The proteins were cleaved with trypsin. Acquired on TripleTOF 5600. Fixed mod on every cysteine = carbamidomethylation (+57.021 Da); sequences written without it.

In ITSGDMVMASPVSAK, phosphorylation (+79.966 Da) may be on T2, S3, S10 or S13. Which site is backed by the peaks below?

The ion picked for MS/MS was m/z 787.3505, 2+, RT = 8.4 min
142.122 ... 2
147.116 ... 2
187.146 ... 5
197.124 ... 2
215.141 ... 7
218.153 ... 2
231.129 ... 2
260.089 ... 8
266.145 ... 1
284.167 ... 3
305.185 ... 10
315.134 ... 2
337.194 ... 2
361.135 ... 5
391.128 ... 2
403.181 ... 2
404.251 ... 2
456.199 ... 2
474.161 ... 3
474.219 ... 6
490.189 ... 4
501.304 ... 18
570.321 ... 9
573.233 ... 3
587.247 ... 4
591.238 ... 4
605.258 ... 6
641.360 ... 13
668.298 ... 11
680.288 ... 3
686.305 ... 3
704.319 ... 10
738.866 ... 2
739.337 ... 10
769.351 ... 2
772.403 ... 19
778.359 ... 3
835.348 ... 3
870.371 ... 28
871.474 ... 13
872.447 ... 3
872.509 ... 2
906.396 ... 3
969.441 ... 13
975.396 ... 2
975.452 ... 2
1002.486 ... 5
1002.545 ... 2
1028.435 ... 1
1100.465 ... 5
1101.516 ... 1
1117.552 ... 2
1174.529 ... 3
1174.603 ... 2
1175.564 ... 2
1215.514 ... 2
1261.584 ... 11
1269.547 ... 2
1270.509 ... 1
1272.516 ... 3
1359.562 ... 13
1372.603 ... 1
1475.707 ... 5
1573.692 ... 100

When tested against y3 at 305.185, y5 at 501.304 and b12 at 1269.547, the placement at S10 holds and the placement at S13 does not. The assignment to S10 agrees with y6 at 668.298, y8 at 870.371 and y9 at 969.441, while the assignment to S3 does not. ion(s): y8 at 870.371, y9 at 969.441 and y13 at 1359.562 | fits: S10 | does not fit: T2. Modification site S10, peptide ITSGDMVMAS[+79.9663]PVSAK.

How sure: 0.99
What each peak is: a2 = 187.146; b2 = 215.141; y2 = 218.153; int SGD = 260.089; y3 = 305.185; int TSGD = 361.135; int SGDM = 391.128; y4 = 404.251; b5 = 474.219; y5 = 501.304; y6-98 = 570.321; b6-18 = 587.247; b6 = 605.258; y7-98 = 641.360; y6 = 668.298; y13^2 = 680.288; b7-18 = 686.305; b7 = 704.319; y7 = 739.337; y8-98 = 772.403; prec-18^2 = 778.359; y8 = 870.371; y9-98 = 871.474; b9 = 906.396; y9 = 969.441; y11-98 = 1117.552; y11 = 1215.514; y13-98 = 1261.584; b12 = 1269.547; y12 = 1272.516; y13 = 1359.562; prec = 1573.692